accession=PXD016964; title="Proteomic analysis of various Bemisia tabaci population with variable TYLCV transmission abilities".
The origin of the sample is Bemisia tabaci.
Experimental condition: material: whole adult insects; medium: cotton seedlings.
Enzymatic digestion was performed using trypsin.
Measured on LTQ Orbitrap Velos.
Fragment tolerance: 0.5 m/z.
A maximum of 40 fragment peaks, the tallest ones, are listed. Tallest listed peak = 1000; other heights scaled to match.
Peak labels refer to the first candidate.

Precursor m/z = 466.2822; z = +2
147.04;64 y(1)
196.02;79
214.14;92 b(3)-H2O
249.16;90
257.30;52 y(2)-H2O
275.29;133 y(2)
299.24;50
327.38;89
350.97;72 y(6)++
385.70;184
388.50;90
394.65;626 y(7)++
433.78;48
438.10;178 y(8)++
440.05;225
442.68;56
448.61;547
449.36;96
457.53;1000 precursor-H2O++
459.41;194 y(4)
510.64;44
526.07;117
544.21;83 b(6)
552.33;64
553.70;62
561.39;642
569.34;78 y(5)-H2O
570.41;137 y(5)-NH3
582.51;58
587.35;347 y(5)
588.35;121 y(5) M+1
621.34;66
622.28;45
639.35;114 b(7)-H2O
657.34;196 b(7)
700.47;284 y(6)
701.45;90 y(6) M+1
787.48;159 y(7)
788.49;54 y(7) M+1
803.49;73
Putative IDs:
1. GSSLQAIKK (prob. 99%)
Modified residues: none; Monoisotopic mass: 930.5498 Da; Share of listed intensity explained: 60%; Bonds covered: 8 of 8; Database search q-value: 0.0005; Observed mass: 930.550 Da; Stretches of unproven order: none